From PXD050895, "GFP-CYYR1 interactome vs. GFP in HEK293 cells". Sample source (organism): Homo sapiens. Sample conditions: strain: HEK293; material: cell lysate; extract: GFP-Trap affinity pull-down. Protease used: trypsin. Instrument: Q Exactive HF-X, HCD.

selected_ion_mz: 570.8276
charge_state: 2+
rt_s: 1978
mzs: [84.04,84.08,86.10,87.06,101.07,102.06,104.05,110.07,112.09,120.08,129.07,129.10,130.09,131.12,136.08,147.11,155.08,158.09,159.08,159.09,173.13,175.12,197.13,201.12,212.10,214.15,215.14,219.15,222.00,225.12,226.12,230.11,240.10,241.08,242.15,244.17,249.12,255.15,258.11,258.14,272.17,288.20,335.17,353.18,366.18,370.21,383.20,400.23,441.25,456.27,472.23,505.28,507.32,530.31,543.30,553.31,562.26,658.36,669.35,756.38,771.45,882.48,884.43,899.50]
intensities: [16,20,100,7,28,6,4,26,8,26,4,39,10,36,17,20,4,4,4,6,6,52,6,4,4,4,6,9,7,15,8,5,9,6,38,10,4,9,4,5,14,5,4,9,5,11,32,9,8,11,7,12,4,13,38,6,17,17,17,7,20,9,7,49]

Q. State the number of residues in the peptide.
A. A total of 9 residues.

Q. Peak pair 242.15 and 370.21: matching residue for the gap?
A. The gap comes to 128.06. The residue that fits is glutamine (Q), residue mass 128.06.

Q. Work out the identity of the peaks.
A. y1+ +R = 175.12, y2+ +I = 288.20, y4+ +NQ = 530.31, y5+ +Q = 658.36, y6+ +L = 771.45, y7+ +Q = 899.50, b2+ +LQ = 242.15, b3+ +Q = 370.21, y1-NH3+ = 158.09, y7-NH3+ = 882.48, b2-NH3+ = 225.12, b3-NH3+ = 353.18, a2+ = 214.15, imm Q-NH3 = 84.04, imm L/I = 86.10, imm N = 87.06, imm Q = 101.07, imm R-NH3 = 112.09

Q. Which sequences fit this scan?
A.
* LQQLQNQIR (prob. 99%)

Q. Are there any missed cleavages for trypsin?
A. No missed sites.